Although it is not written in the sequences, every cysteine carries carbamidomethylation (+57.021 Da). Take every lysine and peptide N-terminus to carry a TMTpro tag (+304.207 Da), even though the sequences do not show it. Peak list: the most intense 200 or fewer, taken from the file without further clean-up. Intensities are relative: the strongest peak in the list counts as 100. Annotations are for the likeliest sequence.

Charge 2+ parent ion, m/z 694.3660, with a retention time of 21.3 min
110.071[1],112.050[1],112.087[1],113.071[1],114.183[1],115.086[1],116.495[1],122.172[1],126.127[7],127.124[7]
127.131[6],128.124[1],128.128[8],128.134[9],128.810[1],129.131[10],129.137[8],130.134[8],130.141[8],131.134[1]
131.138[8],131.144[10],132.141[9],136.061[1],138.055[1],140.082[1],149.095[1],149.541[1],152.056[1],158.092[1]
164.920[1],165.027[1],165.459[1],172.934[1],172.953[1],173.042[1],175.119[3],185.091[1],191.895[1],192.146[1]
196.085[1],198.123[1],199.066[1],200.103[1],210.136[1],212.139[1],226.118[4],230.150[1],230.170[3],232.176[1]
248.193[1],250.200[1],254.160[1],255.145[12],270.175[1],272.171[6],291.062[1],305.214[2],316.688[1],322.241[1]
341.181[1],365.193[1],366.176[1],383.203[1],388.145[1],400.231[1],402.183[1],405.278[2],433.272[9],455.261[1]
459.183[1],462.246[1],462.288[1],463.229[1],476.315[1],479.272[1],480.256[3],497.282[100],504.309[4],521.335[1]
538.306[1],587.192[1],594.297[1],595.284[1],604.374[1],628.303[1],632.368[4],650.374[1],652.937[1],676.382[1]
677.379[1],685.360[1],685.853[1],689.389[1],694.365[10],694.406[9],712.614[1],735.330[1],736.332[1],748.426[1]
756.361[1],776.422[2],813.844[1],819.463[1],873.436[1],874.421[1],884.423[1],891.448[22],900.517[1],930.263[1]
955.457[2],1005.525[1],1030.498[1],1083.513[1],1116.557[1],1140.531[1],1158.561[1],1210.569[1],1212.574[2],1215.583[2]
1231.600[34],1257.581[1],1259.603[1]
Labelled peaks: 175.119 y1, 272.171 y2, 400.231 y3, 497.282 y4, 756.361 y7, 884.423 y8, 955.457 y9, 433.272 b1, 504.309 b2, 632.368 b3, 689.389 b4, 776.422 b5, 891.448 b6, 1116.557 b8, 158.092 y1-NH3, 254.160 y2-H2O, 255.145 y2-NH3, 383.203 y3-NH3, 479.272 y4-H2O, 480.256 y4-NH3, 594.297 y5-H2O, 595.284 y5-NH3, 873.436 b6-H2O, 874.421 b6-NH3, 405.278 a1, 476.315 a2, 604.374 a3, 748.426 a5, 685.360 prec-H2O²⁺, 685.853 prec-NH3²⁺, 694.365 prec²⁺, 198.123 internal-PQ-CO, 200.103 internal-AQ, 226.118 internal-PQ, 388.145 internal-QGSD, 112.087 imm R-NH3, 305.214 intact tag, 126.127 tag reporter, 127.124 tag reporter, 127.131 tag reporter, 128.124 tag reporter, 128.128 tag reporter, 128.134 tag reporter, 129.131 tag reporter, 129.137 tag reporter, 130.134 tag reporter, 130.141 tag reporter, 131.134 tag reporter, 131.138 tag reporter, 131.144 tag reporter, 132.141 tag reporter
Peptide matches:
1. QAQGSDPQPR (0.99)
Theoretical neutral mass: 1386.7176 Da
Mass error: -0.1 ppm
Bond coverage: 9 of 9
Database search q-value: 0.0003
Organism: Mus musculus
Order not shown by the fragments: none

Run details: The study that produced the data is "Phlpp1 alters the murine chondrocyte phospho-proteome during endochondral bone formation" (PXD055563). The sample was sourced from Mus musculus. Sample details: material: chondrocytes; extract: total protein (unenriched); fraction: 01. Peptides were produced with trypsin as the protease. The spectra were recorded on Orbitrap Fusion Lumos.